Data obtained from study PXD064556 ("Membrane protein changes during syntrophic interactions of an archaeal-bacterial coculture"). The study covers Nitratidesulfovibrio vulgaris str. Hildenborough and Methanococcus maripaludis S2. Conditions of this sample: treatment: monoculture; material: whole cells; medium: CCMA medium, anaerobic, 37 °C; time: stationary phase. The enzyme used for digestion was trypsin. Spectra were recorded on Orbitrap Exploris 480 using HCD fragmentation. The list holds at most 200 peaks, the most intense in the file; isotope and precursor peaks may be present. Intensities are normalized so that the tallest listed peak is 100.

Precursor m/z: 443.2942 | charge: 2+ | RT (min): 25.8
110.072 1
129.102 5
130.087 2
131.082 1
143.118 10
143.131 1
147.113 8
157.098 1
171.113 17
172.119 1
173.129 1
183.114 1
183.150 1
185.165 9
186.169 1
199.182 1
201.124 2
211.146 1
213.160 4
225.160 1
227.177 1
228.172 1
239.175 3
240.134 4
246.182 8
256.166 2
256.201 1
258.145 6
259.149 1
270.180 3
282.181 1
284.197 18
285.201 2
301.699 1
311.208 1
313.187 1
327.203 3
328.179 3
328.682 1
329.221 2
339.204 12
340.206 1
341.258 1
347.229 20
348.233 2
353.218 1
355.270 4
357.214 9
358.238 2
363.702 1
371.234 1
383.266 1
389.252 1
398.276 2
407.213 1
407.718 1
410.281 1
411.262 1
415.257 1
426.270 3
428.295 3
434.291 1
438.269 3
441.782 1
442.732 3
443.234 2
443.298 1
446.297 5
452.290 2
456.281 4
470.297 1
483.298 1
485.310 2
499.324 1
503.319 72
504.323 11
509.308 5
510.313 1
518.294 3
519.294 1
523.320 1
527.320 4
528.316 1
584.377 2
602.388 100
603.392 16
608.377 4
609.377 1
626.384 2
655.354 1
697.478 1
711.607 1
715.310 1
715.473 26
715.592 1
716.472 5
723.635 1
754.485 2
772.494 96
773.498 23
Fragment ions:
147.11: y1+
246.18: y2+
347.23: y3+
446.30: y4+
503.32: y5+
602.39: y6+
301.70: y6++
715.47: y7+
358.24: y7++
772.49: y8+
171.11: b2+
284.20: b3+
383.27: b4+
129.10: y1-H2O+
130.09: y1-NH3+
228.17: y2-H2O+
329.22: y3-H2O+
485.31: y5-H2O+
584.38: y6-H2O+
754.49: y8-H2O+
143.12: a2+
256.20: a3+
355.27: a4+
434.29: prec-H2O++
157.10: int. VG
173.13: int. VT-CO
183.11: int. VT-H2O
185.17: int. IV-CO
201.12: int. VT
213.16: int. IV
240.13: int. GVT-H2O
256.17: int. VGV
258.15: int. GVT
270.18: int. GIV
327.20: int. GIVG
357.21: int. VGVT
172.12: b2+ M+1
186.17: int. IV-CO M+1
259.15: int. GVT M+1
285.20: b3+ M+1
348.23: y3+ M+1
504.32: y5+ M+1
603.39: y6+ M+1
716.47: y7+ M+1
773.50: y8+ M+1
Possible identities:
1) LGIVGVTVK [near certain]
Modifications: none
Molecular formula: C41H76N10O11
Calculated monoisotopic mass: 884.5695 Da
Intensity explained: 84%
Backbone bonds with an ion: 8 of 8
From protein: Small ribosomal subunit protein uS3 (rps3, Q6LXE7)
Position in protein: 172-180
Organism: Methanococcus maripaludis